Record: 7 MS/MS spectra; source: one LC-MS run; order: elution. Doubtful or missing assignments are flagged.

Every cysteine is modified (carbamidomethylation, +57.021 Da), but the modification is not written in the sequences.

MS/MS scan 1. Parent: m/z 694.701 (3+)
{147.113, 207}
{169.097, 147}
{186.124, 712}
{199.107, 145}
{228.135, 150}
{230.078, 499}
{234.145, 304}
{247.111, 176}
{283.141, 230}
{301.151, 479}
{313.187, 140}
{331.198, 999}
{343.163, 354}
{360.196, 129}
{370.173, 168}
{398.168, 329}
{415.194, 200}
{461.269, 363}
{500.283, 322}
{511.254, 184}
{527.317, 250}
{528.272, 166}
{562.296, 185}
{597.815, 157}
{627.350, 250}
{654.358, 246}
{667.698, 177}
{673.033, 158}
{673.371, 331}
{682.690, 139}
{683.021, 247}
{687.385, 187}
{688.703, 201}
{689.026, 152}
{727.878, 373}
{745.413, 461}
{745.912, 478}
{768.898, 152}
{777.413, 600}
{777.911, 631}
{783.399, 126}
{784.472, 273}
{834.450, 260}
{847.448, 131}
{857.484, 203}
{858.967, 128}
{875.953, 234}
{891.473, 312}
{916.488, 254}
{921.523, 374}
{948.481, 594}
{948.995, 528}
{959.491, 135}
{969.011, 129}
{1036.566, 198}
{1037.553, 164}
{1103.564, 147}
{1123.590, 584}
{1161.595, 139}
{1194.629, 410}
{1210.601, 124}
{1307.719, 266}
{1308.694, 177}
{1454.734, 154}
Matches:
  GKDNIVM(ox)IASDHTRPVPSK isolated at M+1 0.99
Neutral mass: 2081.081 Da (M+1 peak)
Fragment ions:
{147.113, 207} y1
{169.097, 147} b2-17
{186.124, 712} b2
{199.107, 145} ?
{228.135, 150} internal-NI
{230.078, 499} internal-DN
{234.145, 304} y2
{247.111, 176} internal-VM(ox)
{283.141, 230} b3-18
{301.151, 479} b3
{313.187, 140} y3-18
{331.198, 999} y3
{343.163, 354} internal-DNI
{360.196, 129} internal-IVM(ox)
{370.173, 168} ?
{398.168, 329} b4-17
{415.194, 200} b4
{461.269, 363} y8^2+
{500.283, 322} a5
{511.254, 184} b5-17
{527.317, 250} y5
{528.272, 166} b5
{562.296, 185} y10^2+
{597.815, 157} y11^2+
{627.350, 250} b6
{654.358, 246} y12^2+
{667.698, 177} ?
{673.033, 158} precursor-64^3+
{673.371, 331} precursor-64^3+ isotope
{682.690, 139} ?
{683.021, 247} ?
{687.385, 187} ?
{688.703, 201} precursor-17^3+
{689.026, 152} ?
{727.878, 373} y13^2+
{745.413, 461} y14-64^2+
{745.912, 478} y14-64^2+ isotope
{768.898, 152} b14-18^2+
{777.413, 600} y14^2+
{777.911, 631} y14^2+ isotope
{783.399, 126} ?
{784.472, 273} y7
{834.450, 260} ?
{847.448, 131} ?
{857.484, 203} ?
{858.967, 128} ?
{875.953, 234} b16^2+
{891.473, 312} ?
{916.488, 254} y17-64^2+
{921.523, 374} y8
{948.481, 594} y17^2+
{948.995, 528} ?
{959.491, 135} b18-17^2+
{969.011, 129} ?
{1036.566, 198} y9
{1037.553, 164} ?
{1103.564, 147} ?
{1123.590, 584} y10
{1161.595, 139} ?
{1194.629, 410} y11
{1210.601, 124} ?
{1307.719, 266} y12
{1308.694, 177} ?
{1454.734, 154} y13

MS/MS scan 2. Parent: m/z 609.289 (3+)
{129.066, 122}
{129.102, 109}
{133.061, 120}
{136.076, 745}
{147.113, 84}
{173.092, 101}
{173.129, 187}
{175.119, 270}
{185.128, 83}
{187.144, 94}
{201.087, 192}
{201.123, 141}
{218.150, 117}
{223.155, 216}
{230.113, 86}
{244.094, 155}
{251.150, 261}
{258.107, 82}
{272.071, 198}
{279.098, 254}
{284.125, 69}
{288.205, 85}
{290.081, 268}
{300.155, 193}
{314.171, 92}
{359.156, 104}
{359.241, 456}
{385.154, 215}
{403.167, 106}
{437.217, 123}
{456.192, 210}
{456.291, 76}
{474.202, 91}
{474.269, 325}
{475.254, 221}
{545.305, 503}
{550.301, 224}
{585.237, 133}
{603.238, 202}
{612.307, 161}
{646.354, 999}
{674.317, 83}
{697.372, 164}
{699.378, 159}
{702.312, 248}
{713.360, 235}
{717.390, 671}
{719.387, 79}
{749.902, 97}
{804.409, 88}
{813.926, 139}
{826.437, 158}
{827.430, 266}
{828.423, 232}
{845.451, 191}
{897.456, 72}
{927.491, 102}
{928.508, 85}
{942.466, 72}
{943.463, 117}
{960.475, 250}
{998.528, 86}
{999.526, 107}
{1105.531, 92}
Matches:
  ECIAEVYDQATADAIR isolated at M+1 0.99
Neutral mass: 1824.845 Da (M+1 peak)
Fragment ions:
{129.066, 122} ?
{129.102, 109} ?
{133.061, 120} ?
{136.076, 745} immonium Y
{147.113, 84} ?
{173.092, 101} internal-AT
{173.129, 187} ?
{175.119, 270} y1
{185.128, 83} internal-IA
{187.144, 94} ?
{201.087, 192} internal-AE
{201.123, 141} ?
{218.150, 117} ?
{223.155, 216} ?
{230.113, 86} ?
{244.094, 155} internal-DQ
{251.150, 261} ?
{258.107, 82} internal-ADA
{272.071, 198} b2-18
{279.098, 254} internal-YD
{284.125, 69} ?
{288.205, 85} y2
{290.081, 268} b2
{300.155, 193} internal-AEV
{314.171, 92} internal-IAE
{359.156, 104} internal-ATAD
{359.241, 456} y3
{385.154, 215} b3-18
{403.167, 106} b3
{437.217, 123} ?
{456.192, 210} b4-18
{456.291, 76} ?
{474.202, 91} b4
{474.269, 325} y4
{475.254, 221} ?
{545.305, 503} y5
{550.301, 224} ?
{585.237, 133} b5-18
{603.238, 202} b5
{612.307, 161} ?
{646.354, 999} y6
{674.317, 83} a6
{697.372, 164} ?
{699.378, 159} y7-18
{702.312, 248} b6
{713.360, 235} ?
{717.390, 671} y7
{719.387, 79} ?
{749.902, 97} ?
{804.409, 88} ?
{813.926, 139} ?
{826.437, 158} ?
{827.430, 266} y8-18
{828.423, 232} y8-17
{845.451, 191} y8
{897.456, 72} ?
{927.491, 102} ?
{928.508, 85} ?
{942.466, 72} y9-18
{943.463, 117} y9-18 isotope
{960.475, 250} y9
{998.528, 86} ?
{999.526, 107} ?
{1105.531, 92} y10-18

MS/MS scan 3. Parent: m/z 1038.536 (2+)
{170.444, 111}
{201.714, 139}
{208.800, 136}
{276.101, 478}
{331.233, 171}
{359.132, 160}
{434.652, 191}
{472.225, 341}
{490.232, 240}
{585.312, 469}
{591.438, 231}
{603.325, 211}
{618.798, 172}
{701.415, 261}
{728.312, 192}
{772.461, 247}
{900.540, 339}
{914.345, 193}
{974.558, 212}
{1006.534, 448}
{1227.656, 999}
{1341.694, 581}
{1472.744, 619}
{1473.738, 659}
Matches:
  GAM(ox)LTIMNPDDKAGLEAALK isolated at M+1 0.90
Neutral mass: 2075.057 Da (M+1 peak)
Fragment ions:
{170.444, 111} ?
{201.714, 139} ?
{208.800, 136} ?
{276.101, 478} b3
{331.233, 171} y3
{359.132, 160} ?
{434.652, 191} ?
{472.225, 341} b5-18
{490.232, 240} b5
{585.312, 469} b6-18
{591.438, 231} ?
{603.325, 211} b6
{618.798, 172} ?
{701.415, 261} y7
{728.312, 192} ?
{772.461, 247} y8
{900.540, 339} y9
{914.345, 193} ?
{974.558, 212} ?
{1006.534, 448} ?
{1227.656, 999} y12
{1341.694, 581} y13
{1472.744, 619} y14
{1473.738, 659} y14 isotope

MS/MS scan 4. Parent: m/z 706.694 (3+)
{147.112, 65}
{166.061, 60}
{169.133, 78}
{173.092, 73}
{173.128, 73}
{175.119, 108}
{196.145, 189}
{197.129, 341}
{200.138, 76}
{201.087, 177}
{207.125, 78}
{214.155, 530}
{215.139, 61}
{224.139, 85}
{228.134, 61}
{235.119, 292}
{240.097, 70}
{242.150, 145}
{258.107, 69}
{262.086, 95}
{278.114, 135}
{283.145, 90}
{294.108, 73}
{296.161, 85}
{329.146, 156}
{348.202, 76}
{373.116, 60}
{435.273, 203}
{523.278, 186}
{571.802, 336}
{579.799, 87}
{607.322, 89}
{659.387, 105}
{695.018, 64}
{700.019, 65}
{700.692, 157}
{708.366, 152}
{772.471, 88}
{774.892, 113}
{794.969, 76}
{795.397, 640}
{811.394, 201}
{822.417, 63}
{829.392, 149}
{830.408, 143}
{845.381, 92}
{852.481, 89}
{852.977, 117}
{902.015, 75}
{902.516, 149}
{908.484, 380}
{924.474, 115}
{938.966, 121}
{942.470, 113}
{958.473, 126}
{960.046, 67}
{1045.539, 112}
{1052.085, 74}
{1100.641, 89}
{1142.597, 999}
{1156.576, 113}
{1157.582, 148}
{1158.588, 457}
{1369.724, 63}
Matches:
  QIAEQYNIP(ox)HISTGDIFR 0.60
  other 0.40
Neutral mass: 2117.060 Da
Fragment ions:
{147.112, 65} ?
{166.061, 60} ?
{169.133, 78} ?
{173.092, 73} internal-AE-28
{173.128, 73} ?
{175.119, 108} y1
{196.145, 189} ?
{197.129, 341} ?
{200.138, 76} internal-NI-28
{201.087, 177} internal-AE
{207.125, 78} ?
{214.155, 530} a2
{215.139, 61} ?
{224.139, 85} b2-18
{228.134, 61} internal-NI
{235.119, 292} ?
{240.097, 70} internal-EQ-18
{242.150, 145} b2
{258.107, 69} internal-EQ
{262.086, 95} ?
{278.114, 135} internal-YN
{283.145, 90} ?
{294.108, 73} ?
{296.161, 85} b3-17
{329.146, 156} internal-AEQ
{348.202, 76} ?
{373.116, 60} ?
{435.273, 203} y3
{523.278, 186} y9^2+
{571.802, 336} ?
{579.799, 87} y10^2+
{607.322, 89} y5
{659.387, 105} ?
{695.018, 64} ?
{700.019, 65} ?
{700.692, 157} precursor-18^3+
{708.366, 152} y6
{772.471, 88} ?
{774.892, 113} y13^2+
{794.969, 76} ?
{795.397, 640} y7
{811.394, 201} ?
{822.417, 63} ?
{829.392, 149} b7-18
{830.408, 143} y14-17^2+
{845.381, 92} ?
{852.481, 89} ?
{852.977, 117} ?
{902.015, 75} ?
{902.516, 149} ?
{908.484, 380} y8
{924.474, 115} ?
{938.966, 121} y16^2+
{942.470, 113} b8-18
{958.473, 126} ?
{960.046, 67} ?
{1045.539, 112} y9
{1052.085, 74} ?
{1100.641, 89} ?
{1142.597, 999} ?
{1156.576, 113} ?
{1157.582, 148} ?
{1158.588, 457} y10
{1369.724, 63} ?

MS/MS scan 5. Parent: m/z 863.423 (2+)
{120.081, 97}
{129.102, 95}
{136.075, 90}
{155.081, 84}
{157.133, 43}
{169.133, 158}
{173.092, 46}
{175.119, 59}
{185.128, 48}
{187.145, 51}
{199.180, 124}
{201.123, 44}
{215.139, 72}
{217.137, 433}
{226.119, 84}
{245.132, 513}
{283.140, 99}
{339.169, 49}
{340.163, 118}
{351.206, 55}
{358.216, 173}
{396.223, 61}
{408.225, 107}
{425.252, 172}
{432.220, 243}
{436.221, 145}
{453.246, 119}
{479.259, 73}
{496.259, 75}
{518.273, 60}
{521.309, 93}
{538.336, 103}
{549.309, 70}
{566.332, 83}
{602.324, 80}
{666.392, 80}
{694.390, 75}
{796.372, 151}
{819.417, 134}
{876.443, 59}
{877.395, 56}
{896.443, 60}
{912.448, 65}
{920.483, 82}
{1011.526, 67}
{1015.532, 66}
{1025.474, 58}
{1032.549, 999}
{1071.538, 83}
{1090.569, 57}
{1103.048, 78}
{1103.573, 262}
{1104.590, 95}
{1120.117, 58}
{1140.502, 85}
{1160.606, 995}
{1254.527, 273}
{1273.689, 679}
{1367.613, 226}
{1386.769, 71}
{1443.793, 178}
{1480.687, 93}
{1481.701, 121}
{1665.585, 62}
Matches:
  IMIIDDEVANDAFMK isolated at M+1 0.80
  other 0.20
Neutral mass: 1724.831 Da (M+1 peak)
Fragment ions:
{120.081, 97} immonium F
{129.102, 95} y1-18
{136.075, 90} ?
{155.081, 84} ?
{157.133, 43} ?
{169.133, 158} ?
{173.092, 46} ?
{175.119, 59} ?
{185.128, 48} ?
{187.145, 51} ?
{199.180, 124} ?
{201.123, 44} ?
{215.139, 72} ?
{217.137, 433} a2
{226.119, 84} ?
{245.132, 513} b2
{283.140, 99} ?
{339.169, 49} ?
{340.163, 118} ?
{351.206, 55} ?
{358.216, 173} b3
{396.223, 61} ?
{408.225, 107} ?
{425.252, 172} ?
{432.220, 243} ?
{436.221, 145} ?
{453.246, 119} ?
{479.259, 73} ?
{496.259, 75} y4
{518.273, 60} ?
{521.309, 93} ?
{538.336, 103} ?
{549.309, 70} ?
{566.332, 83} ?
{602.324, 80} ?
{666.392, 80} ?
{694.390, 75} ?
{796.372, 151} y7
{819.417, 134} ?
{876.443, 59} ?
{877.395, 56} ?
{896.443, 60} ?
{912.448, 65} ?
{920.483, 82} ?
{1011.526, 67} ?
{1015.532, 66} ?
{1025.474, 58} ?
{1032.549, 999} ?
{1071.538, 83} ?
{1090.569, 57} ?
{1103.048, 78} ?
{1103.573, 262} ?
{1104.590, 95} ?
{1120.117, 58} ?
{1140.502, 85} ?
{1160.606, 995} ?
{1254.527, 273} y11
{1273.689, 679} ?
{1367.613, 226} y12
{1386.769, 71} ?
{1443.793, 178} ?
{1480.687, 93} y13
{1481.701, 121} y13 isotope
{1665.585, 62} ?

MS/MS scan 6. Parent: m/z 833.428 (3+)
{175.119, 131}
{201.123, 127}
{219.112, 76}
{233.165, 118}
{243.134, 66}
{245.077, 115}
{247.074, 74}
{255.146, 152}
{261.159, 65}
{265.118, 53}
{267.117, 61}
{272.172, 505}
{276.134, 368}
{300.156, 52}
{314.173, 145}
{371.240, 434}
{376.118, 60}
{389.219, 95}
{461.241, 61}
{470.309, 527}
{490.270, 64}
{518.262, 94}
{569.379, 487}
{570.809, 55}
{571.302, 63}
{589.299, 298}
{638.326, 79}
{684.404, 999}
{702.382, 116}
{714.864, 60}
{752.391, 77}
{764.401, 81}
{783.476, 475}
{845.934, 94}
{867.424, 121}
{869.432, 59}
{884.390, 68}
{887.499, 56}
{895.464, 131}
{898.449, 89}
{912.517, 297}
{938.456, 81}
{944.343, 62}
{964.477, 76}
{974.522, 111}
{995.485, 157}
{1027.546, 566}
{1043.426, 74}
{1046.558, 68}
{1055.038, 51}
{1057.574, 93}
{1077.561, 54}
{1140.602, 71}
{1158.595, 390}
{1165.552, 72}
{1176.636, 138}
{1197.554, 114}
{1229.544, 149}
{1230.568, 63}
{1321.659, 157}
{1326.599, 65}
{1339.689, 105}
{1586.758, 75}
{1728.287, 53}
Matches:
  GAFLEAIKGSTTYMDEVDVVVPR isolated at M+1 0.99
Neutral mass: 2497.262 Da (M+1 peak)
Fragment ions:
{175.119, 131} y1
{201.123, 127} ?
{219.112, 76} internal-AF
{233.165, 118} internal-FL-28
{243.134, 66} internal-LE
{245.077, 115} internal-DE
{247.074, 74} internal-MD
{255.146, 152} y2-17
{261.159, 65} internal-FL
{265.118, 53} internal-TY
{267.117, 61} ?
{272.172, 505} y2
{276.134, 368} b3
{300.156, 52} ?
{314.173, 145} internal-LEA
{371.240, 434} y3
{376.118, 60} internal-MDE
{389.219, 95} b4
{461.241, 61} internal-AFLE
{470.309, 527} y4
{490.270, 64} a5
{518.262, 94} b5
{569.379, 487} y5
{570.809, 55} ?
{571.302, 63} ?
{589.299, 298} b6
{638.326, 79} ?
{684.404, 999} y6
{702.382, 116} b7
{714.864, 60} ?
{752.391, 77} ?
{764.401, 81} ?
{783.476, 475} y7
{845.934, 94} ?
{867.424, 121} ?
{869.432, 59} ?
{884.390, 68} ?
{887.499, 56} b9
{895.464, 131} ?
{898.449, 89} y16^2+
{912.517, 297} y8
{938.456, 81} ?
{944.343, 62} ?
{964.477, 76} ?
{974.522, 111} b10
{995.485, 157} ?
{1027.546, 566} y9
{1043.426, 74} ?
{1046.558, 68} ?
{1055.038, 51} y19^2+
{1057.574, 93} b11-18
{1077.561, 54} ?
{1140.602, 71} ?
{1158.595, 390} ?
{1165.552, 72} ?
{1176.636, 138} b12
{1197.554, 114} ?
{1229.544, 149} ?
{1230.568, 63} ?
{1321.659, 157} y11
{1326.599, 65} ?
{1339.689, 105} b13
{1586.758, 75} ?
{1728.287, 53} ?

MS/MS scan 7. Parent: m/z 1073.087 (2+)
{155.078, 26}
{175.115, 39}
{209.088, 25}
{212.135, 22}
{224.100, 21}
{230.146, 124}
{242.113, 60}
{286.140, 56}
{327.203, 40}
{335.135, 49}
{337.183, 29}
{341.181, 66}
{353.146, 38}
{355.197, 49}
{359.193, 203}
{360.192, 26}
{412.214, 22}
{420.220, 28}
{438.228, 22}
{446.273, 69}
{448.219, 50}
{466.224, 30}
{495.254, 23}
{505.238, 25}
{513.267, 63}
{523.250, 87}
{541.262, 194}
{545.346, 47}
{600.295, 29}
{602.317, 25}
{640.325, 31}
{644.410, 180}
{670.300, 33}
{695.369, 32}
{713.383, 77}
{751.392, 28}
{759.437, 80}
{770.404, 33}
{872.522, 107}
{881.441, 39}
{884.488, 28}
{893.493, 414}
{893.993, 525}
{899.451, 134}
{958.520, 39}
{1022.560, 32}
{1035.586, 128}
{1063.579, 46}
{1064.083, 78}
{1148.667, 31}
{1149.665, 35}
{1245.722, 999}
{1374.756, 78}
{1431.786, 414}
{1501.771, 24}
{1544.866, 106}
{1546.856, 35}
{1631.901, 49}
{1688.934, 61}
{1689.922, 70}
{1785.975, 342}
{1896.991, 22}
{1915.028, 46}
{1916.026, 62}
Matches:
  TKEPGSLGEPLYLDVVSALR isolated at M+1 0.99
Neutral mass: 2144.159 Da (M+1 peak)
Fragment ions:
{155.078, 26} ?
{175.115, 39} ?
{209.088, 25} ?
{212.135, 22} ?
{224.100, 21} ?
{230.146, 124} ?
{242.113, 60} internal-PGS
{286.140, 56} ?
{327.203, 40} ?
{335.135, 49} ?
{337.183, 29} ?
{341.181, 66} b3-18
{353.146, 38} ?
{355.197, 49} internal-KEP
{359.193, 203} b3
{360.192, 26} ?
{412.214, 22} ?
{420.220, 28} ?
{438.228, 22} ?
{446.273, 69} y4
{448.219, 50} ?
{466.224, 30} ?
{495.254, 23} b5-18
{505.238, 25} ?
{513.267, 63} b5
{523.250, 87} ?
{541.262, 194} internal-PGSLGE
{545.346, 47} y5
{600.295, 29} b6
{602.317, 25} internal-PLYLD
{640.325, 31} ?
{644.410, 180} y6
{670.300, 33} ?
{695.369, 32} b7-18
{713.383, 77} b7
{751.392, 28} ?
{759.437, 80} y7
{770.404, 33} b8
{872.522, 107} y8
{881.441, 39} b9-18
{884.488, 28} y17-18^2+
{893.493, 414} y17^2+
{893.993, 525} y17^2+ isotope
{899.451, 134} b9
{958.520, 39} ?
{1022.560, 32} ?
{1035.586, 128} y9
{1063.579, 46} precursor-18^2+
{1064.083, 78} precursor-18^2+ isotope
{1148.667, 31} y10
{1149.665, 35} y10 isotope
{1245.722, 999} y11
{1374.756, 78} y12
{1431.786, 414} y13
{1501.771, 24} ?
{1544.866, 106} y14
{1546.856, 35} ?
{1631.901, 49} y15
{1688.934, 61} y16
{1689.922, 70} ?
{1785.975, 342} y17
{1896.991, 22} ?
{1915.028, 46} y18
{1916.026, 62} y18 isotope

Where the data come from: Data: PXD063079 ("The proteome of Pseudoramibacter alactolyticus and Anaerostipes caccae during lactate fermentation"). The study's record names Anaerostipes caccae and Pseudoramibacter alactolyticus. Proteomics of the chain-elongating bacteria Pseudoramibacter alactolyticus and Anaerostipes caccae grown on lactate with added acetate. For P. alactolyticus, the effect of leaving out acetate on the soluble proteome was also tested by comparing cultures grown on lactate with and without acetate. Experimental condition: material: cells; time: mid-exponential phase. Digestion of the proteins employed trypsin. Peptides were fragmented with HCD and the spectra were recorded on Q Exactive.